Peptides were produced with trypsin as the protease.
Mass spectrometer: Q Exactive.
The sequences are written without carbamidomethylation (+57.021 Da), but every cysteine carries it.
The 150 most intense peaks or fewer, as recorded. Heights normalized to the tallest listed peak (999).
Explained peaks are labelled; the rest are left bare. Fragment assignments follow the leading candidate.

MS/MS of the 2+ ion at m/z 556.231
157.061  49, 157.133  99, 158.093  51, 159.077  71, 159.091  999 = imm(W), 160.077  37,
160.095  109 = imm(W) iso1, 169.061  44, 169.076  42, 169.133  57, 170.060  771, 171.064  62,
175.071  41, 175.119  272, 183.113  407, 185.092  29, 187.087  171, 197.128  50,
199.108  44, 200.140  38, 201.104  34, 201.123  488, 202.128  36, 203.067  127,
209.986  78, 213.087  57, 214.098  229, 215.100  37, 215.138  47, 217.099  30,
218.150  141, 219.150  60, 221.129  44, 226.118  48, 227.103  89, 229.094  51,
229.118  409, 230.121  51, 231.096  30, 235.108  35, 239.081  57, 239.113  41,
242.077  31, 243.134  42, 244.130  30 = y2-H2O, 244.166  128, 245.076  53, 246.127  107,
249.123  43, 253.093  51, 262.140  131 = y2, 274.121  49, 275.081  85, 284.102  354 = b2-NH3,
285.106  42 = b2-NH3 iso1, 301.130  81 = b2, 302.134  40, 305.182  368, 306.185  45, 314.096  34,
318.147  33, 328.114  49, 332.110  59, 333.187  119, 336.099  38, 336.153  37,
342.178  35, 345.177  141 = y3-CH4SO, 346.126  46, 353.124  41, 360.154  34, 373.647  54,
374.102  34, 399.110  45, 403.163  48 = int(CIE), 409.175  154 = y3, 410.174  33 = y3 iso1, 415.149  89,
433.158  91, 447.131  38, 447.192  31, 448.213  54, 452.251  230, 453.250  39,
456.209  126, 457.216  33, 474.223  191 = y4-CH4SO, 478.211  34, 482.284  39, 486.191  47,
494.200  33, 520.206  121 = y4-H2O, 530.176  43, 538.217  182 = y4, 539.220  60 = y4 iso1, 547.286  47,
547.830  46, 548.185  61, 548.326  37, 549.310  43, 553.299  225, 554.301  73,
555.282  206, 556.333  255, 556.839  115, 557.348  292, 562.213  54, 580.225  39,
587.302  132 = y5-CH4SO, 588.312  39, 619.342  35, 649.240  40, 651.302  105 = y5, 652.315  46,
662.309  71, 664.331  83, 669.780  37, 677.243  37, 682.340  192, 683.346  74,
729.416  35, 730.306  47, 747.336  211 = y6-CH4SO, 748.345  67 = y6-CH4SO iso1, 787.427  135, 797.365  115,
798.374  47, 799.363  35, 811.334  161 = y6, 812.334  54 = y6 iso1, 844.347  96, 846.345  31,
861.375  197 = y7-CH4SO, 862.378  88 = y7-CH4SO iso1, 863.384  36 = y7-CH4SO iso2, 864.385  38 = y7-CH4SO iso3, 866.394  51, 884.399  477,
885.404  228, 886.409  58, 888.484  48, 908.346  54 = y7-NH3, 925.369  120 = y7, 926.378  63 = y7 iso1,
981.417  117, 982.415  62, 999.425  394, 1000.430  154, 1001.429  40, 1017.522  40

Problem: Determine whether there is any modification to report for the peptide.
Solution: Yes, specifically oxidation on M6.

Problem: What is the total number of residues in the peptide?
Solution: Residue count: 8.

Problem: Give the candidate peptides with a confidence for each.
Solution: WNCIEM[+15.9949]DK (0.99)